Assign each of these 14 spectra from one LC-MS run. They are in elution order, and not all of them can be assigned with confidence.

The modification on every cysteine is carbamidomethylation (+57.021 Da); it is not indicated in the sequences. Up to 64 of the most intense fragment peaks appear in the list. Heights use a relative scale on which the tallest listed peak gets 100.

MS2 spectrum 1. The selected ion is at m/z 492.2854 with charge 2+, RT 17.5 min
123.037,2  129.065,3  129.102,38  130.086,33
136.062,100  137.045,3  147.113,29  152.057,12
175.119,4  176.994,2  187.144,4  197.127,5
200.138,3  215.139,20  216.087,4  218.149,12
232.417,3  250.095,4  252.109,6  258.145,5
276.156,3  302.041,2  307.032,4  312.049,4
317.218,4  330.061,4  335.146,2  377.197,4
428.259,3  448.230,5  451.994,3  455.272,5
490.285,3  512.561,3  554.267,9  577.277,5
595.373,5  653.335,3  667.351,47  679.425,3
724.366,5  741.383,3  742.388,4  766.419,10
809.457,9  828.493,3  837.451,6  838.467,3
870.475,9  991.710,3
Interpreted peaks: y1-H2O = 129.102, y1-NH3 = 130.086, y1 = 147.113, y2-H2O = 200.138, y2 = 218.149, y3 = 317.218, b4 = 455.272, b6 = 667.351, b7 = 766.419, a8 = 809.457, b8 = 837.451, y8 = 870.475
Peptide call: IGQRPDVAK, probability 99%
Protein: Ribosomal RNA large subunit methyltransferase K/L (rlmL, B4EVC6)
Stretches of unproven order: G2-R4, P5-D6

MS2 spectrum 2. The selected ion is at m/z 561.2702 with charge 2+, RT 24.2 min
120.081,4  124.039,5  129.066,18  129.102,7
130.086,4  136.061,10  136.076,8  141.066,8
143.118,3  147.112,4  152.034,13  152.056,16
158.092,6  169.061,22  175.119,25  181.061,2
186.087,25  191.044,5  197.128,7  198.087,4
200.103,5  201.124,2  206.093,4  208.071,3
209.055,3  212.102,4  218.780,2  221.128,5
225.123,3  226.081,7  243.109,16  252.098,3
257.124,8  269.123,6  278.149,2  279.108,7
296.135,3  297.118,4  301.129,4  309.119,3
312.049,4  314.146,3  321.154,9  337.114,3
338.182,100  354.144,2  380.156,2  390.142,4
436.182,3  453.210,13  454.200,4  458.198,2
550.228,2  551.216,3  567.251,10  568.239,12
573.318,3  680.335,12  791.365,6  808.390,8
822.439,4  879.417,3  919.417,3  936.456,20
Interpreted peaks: internal GA = 129.066, immonium Y = 136.076, a2 = 158.092, b2-NH3 = 169.061, y1 = 175.119, b2 = 186.087, internal AQ = 200.103, b3-NH3 = 226.081, b3 = 243.109, internal QGA = 257.124, b4-H2O = 296.135, b4-NH3 = 297.118, b4 = 314.146, y2-NH3 = 321.154, y2 = 338.182, y3-NH3 = 436.182, y3 = 453.210, y4-NH3 = 550.228, y4 = 567.251, y5 = 680.335, y6-NH3 = 791.365, y6 = 808.390, y8-NH3 = 919.417, y8 = 936.456
Peptide call: GQGAQLNDYR, probability 99%
Protein: Inositol-1-monophosphatase (suhB, B4EZV1)
Stretches of unproven order: G1-Q2

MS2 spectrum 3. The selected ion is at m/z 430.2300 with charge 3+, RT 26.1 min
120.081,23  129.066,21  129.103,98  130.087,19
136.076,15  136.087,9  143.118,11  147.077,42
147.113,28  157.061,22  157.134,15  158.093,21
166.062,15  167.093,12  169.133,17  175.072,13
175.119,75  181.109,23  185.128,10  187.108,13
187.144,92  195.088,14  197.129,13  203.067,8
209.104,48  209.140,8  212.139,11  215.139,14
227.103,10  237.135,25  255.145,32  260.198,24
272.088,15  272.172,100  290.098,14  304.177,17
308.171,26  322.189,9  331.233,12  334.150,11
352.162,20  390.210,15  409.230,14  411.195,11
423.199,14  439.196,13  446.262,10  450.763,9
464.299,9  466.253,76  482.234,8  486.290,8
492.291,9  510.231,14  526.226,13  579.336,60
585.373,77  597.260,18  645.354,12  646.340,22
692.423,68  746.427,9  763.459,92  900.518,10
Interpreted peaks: a2 = 147.077, b2-H2O = 157.061, internal AL-CO = 157.134, y1-NH3 = 158.093, internal GH-CO = 167.093, b2 = 175.072, y1 = 175.119, internal HA-CO = 181.109, internal AL = 185.128, internal GH = 195.088, internal SD = 203.067, internal HA = 209.104, internal VH-CO = 209.140, internal VH = 237.135, y2-NH3 = 255.145, b3-H2O = 272.088, y2 = 272.172, b3 = 290.098, internal VHA = 308.171, internal HAL = 322.189, internal DVH = 352.162, y3 = 409.230, internal DVHA = 423.199, internal SDVH = 439.196, y8 2+ = 450.763, y4 = 466.253, b5 = 526.226, y5 = 579.336, b6 = 597.260, y6 = 692.423, y7-NH3 = 746.427, y7 = 763.459, y8 = 900.518
Peptide call: SSDVHALLGHPR, probability 99%
Protein: Glutamate synthase [NADPH] large chain (gltB, B4EXM7)
Stretches of unproven order: none

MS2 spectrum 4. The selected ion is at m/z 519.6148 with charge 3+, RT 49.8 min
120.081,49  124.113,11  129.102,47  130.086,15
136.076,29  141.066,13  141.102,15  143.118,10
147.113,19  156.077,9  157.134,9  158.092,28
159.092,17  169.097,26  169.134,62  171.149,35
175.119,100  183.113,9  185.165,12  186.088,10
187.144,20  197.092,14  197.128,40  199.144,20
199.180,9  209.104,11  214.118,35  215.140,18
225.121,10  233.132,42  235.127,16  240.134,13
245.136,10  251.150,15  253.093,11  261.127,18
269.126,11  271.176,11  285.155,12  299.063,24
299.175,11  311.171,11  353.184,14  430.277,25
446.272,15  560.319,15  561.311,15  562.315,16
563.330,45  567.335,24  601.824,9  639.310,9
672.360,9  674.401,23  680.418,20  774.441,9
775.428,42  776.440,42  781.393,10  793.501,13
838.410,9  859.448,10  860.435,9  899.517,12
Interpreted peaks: immonium F = 120.081, y1-NH3 = 158.092, y1 = 175.119, b2-NH3 = 197.092, b2 = 214.118, b3 = 285.155, y4 = 563.330, y12 2+ = 672.360
Peptide call: VNAAGVNRPDIFQR, probability 90%
Protein: Probable zinc-binding dehydrogenase (PMI1208, B4ETT8)
Stretches of unproven order: V1-N2, A4-D10, I11-Q13

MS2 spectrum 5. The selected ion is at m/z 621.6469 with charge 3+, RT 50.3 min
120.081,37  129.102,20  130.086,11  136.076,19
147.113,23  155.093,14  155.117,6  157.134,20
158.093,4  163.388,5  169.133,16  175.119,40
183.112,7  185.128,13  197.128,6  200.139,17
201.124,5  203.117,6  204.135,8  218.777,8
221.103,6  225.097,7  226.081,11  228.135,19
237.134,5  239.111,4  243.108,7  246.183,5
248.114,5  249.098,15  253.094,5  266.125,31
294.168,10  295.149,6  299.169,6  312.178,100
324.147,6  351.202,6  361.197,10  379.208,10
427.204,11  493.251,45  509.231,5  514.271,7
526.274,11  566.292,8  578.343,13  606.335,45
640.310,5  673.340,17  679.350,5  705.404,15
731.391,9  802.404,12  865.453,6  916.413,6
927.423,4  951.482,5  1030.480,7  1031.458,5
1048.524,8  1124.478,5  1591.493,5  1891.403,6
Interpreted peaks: immonium F = 120.081, y1-NH3 = 158.093, y1 = 175.119, internal LN-CO = 200.139, internal DH-CO = 225.097, internal LN = 228.135, internal QN = 243.108, b2-H2O = 248.114, b2-NH3 = 249.098, internal DH = 253.094, b2 = 266.125, y2-H2O = 294.168, y2-NH3 = 295.149, y2 = 312.178, b3-H2O = 361.197, b3 = 379.208, y3 = 427.204, b4 = 493.251, y4 = 526.274, a5 = 578.343, b5 = 606.335, y5 = 673.340, b6 = 705.404
Peptide call: HQLNIVQNNEFVDHR, probability 99%
Protein: Formyltetrahydrofolate deformylase (purU, B4EXS6)
Stretches of unproven order: H1-Q2, Q7-E10

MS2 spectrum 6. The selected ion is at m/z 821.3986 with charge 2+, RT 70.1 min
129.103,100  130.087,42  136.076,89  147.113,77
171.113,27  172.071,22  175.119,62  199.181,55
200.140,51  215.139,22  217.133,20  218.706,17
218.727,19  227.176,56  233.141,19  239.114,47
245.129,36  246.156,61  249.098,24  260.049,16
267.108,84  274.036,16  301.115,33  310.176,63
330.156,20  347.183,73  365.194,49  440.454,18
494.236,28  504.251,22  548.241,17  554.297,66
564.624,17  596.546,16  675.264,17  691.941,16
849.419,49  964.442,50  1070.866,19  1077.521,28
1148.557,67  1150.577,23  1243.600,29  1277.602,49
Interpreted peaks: y1 = 175.119, a2 = 200.140, y2 = 246.156, b3-H2O = 347.183, b3 = 365.194, b4 = 494.236, b5-NH3 = 548.241, y7 = 849.419, y8 = 964.442, y9 = 1077.521, y10 = 1148.557, y11 = 1277.602
Peptide call: NIHEALDMTIEEAR, probability 99%
Protein: UvrABC system protein A (uvrA, B4EYJ1)
Stretches of unproven order: N1-H3, M8-E12

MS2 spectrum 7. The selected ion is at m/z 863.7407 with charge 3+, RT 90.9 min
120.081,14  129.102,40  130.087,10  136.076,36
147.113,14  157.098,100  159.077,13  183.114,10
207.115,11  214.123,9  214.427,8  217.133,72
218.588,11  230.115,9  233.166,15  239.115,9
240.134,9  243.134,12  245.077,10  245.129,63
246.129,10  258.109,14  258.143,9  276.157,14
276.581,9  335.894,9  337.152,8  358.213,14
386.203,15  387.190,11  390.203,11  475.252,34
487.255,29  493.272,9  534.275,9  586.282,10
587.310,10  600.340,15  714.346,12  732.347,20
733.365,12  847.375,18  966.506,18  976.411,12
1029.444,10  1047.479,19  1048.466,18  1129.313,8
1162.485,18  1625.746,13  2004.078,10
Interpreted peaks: immonium F = 120.081, a2 = 129.102, y1-NH3 = 130.087, immonium Y = 136.076, y1 = 147.113, b2 = 157.098, internal TG = 159.077, internal PF-CO = 217.133, internal TGA = 230.115, internal HT = 239.115, internal IE = 243.134, internal ED = 245.077, internal PF = 245.129, internal EQ = 258.109, y2-H2O = 258.143, y2 = 276.157, internal PFI = 358.213, y3-H2O = 386.203, y3-NH3 = 387.190, internal FIE = 390.203, y4 = 475.252, internal PFIE = 487.255, y5-NH3 = 586.282, internal PFIEI = 600.340, y6-H2O = 714.346, y6 = 732.347, y7 = 847.375, y8 = 976.411, y9-H2O = 1029.444, y10 = 1162.485
Peptide call: VGAPFIEIHTGAYADAEDEQAQEK, probability 90%
Protein: Pyridoxine 5'-phosphate synthase (pdxJ, B4F044)
Stretches of unproven order: V1-G2, A3-A14, D15-A16, E19-Q20, A21-Q22

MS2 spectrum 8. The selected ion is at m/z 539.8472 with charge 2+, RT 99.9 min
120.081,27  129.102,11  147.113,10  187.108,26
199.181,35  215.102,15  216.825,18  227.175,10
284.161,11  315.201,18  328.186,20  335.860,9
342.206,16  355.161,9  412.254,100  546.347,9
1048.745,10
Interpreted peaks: y1-H2O = 129.102, y1 = 147.113, internal DV-CO = 187.108, a2 = 199.181, internal DV = 215.102, b2 = 227.175, y3 = 315.201, internal LDV = 328.186, b3 = 342.206, y4 = 412.254
Peptide call: ILDVLIPPAK, probability 99%
Protein: ATP-dependent protease ATPase subunit HslU (hslU, B4F171)
Stretches of unproven order: V4-I6, P8-A9

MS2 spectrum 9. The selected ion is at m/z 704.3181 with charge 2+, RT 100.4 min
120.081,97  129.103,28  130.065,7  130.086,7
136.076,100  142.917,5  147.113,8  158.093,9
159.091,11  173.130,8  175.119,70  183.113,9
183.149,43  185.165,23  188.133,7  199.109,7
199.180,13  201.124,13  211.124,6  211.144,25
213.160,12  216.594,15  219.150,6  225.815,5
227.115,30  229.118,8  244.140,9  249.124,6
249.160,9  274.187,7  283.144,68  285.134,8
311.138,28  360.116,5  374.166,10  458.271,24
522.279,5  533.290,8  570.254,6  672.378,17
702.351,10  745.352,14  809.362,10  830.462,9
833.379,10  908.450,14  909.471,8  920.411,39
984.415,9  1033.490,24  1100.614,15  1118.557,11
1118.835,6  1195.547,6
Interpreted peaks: immonium F = 120.081, immonium Y = 136.076, y1-NH3 = 158.093, y1 = 175.119, a2 = 283.144, b2 = 311.138, y7-CH4SO = 833.379, y8-CH4SO = 920.411, y8 = 984.415
Peptide call: FYLSM(ox)EDSLMR, probability 50%; else FYLSMEDSLM(ox)R, probability 40%
Localization is not certain.
Protein: Protein translocase subunit SecA (secA, B4F102)

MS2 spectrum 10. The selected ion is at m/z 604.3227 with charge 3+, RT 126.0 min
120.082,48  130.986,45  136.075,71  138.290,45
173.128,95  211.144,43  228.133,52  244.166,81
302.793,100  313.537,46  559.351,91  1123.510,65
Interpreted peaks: b2 = 228.133, y2 = 244.166
Peptide call: VQEQLQELANSVDLPK, probability 60%

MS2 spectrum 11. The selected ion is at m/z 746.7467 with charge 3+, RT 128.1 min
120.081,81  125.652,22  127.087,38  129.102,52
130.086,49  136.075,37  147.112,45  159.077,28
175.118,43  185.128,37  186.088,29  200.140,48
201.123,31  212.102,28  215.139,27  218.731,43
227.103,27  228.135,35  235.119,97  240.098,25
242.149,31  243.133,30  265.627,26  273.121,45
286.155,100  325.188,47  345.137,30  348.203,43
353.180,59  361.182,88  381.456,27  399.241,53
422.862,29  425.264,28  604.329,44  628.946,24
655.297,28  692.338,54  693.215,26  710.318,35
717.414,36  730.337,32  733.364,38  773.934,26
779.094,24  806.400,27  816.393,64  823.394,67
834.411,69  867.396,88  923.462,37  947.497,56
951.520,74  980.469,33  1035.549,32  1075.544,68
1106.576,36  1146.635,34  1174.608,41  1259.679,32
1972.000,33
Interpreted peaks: y1-H2O = 129.102, y1-NH3 = 130.086, immonium Y = 136.075, y1 = 147.112, internal LGA = 242.149, internal TNE = 345.137, internal IPH = 348.203, y5 = 604.329, internal PHITNE = 692.338, y6 = 717.414, b7 = 733.364, b8-H2O = 816.393, b8 = 834.411, b9 = 947.497, y8 = 951.520, b10 = 1075.544, y10-NH3 = 1146.635, b11 = 1174.608
Peptide call: RGDYLGATIQVIPHITNEIK, probability 90%
Protein: CTP synthase (pyrG, B4EUF6)
Stretches of unproven order: R1-A7, P13-H14, T16-I19

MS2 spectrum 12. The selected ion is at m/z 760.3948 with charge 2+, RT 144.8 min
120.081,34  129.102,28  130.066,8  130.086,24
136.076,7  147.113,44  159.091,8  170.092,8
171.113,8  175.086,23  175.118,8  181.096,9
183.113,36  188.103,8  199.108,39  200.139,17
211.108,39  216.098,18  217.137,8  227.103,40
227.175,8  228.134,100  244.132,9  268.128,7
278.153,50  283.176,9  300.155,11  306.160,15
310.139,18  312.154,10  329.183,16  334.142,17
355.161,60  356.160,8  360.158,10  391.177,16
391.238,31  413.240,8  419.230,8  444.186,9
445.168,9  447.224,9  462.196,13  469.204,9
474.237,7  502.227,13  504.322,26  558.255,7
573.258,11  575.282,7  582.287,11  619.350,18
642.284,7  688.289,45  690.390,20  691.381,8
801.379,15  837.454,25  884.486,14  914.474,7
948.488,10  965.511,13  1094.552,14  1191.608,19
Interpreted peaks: immonium F = 120.081, y1-H2O = 129.102, y1-NH3 = 130.086, y1 = 147.113, internal TP-CO = 171.113, internal TP-H2O = 181.096, internal NT-CO = 188.103, internal TP = 199.108, a2 = 200.139, b2-NH3 = 211.108, internal NT = 216.098, internal PE = 227.103, internal IL = 227.175, b2 = 228.134, y2 = 278.153, internal ADI = 300.155, b3-NH3 = 312.154, b3 = 329.183, internal FAD = 334.142, internal PEQ = 355.161, y3 = 391.238, internal ADIL = 413.240, y7 2+ = 419.230, internal FADI = 447.224, internal QFAD = 462.196, internal PEQF = 502.227, y4 = 504.322, y5 = 619.350, internal PEQFAD = 688.289, y6 = 690.390, y7 = 837.454, y8-NH3 = 948.488, y8 = 965.511, y9 = 1094.552, y10 = 1191.608
Peptide call: LNTPEQFADILMK, probability 99%
Protein: Efflux pump membrane transporter (acrB, B4EU69)
Stretches of unproven order: L1-N2

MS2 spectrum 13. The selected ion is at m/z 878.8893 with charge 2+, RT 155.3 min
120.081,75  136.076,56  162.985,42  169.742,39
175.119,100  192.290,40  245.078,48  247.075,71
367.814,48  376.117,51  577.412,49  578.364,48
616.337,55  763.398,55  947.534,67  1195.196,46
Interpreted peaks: immonium F = 120.081, y1 = 175.119, internal DE = 245.078, b2 = 247.075, b3 = 376.117, y5 = 616.337, y6 = 763.398, y8 = 947.534
Peptide call: MDEMDGMALFAEIQR, probability 90%
Protein: Two-component system response regulator (Sigma-54 interacting regulator) (PMI1872, B4EZW0)
Stretches of unproven order: M1-D2, M4-M7, A8-L9, A11-Q14

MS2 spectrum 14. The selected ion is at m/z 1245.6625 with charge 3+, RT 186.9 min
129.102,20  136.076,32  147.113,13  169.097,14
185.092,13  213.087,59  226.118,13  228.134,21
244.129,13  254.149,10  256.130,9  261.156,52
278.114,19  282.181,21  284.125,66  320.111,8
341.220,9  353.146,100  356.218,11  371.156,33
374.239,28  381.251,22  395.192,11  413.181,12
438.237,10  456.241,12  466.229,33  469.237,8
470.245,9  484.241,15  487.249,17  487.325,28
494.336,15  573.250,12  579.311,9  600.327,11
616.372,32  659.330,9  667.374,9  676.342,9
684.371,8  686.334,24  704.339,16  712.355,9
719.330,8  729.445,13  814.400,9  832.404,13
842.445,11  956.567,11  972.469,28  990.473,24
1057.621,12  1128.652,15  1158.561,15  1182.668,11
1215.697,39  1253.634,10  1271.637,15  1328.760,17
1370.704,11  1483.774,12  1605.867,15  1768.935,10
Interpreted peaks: y1-H2O = 129.102, immonium Y = 136.076, y1 = 147.113, internal PA = 169.097, internal PD-CO = 185.092, internal PD = 213.087, internal NL = 228.134, y2-NH3 = 244.129, b3-H2O = 254.149, internal GTP = 256.130, y2 = 261.156, internal YGG = 278.114, internal PAI = 282.181, internal PDA = 284.125, internal MMG = 320.111, y6-H2O 2+ = 356.218, internal PDAS = 371.156, y3 = 374.239, internal PAIV = 381.251, internal PDASI = 484.241, y4 = 487.325, b6-H2O = 573.250, y5 = 616.372, b7-H2O = 686.334, b7 = 704.339, y6 = 729.445, b8-H2O = 814.400, b8 = 832.404, y8 = 956.567, b10-H2O = 972.469, b10 = 990.473, y9 = 1057.621, y10 = 1128.652, b12 = 1158.561, y11 = 1215.697, b13-H2O = 1253.634, b13 = 1271.637, y12 = 1328.760, b14 = 1370.704, b15 = 1483.774, y15 = 1605.867, y16 = 1768.935
Peptide call: LGTMMGIQGTPAIVLPDASIYGGYISATNLLELLNK, probability 99%
Protein: Thiol:disulfide interchange protein (dsbC, B4F0M9)
Stretches of unproven order: L1-I7, G9-T10, P11-A12, P16-I20, G22-Y24, N29-L30

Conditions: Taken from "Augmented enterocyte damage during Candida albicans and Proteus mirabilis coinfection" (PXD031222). The study covers Candida albicans and Proteus mirabilis HI4320. Digestion of the proteins employed trypsin. Instrument used: Q Exactive HF.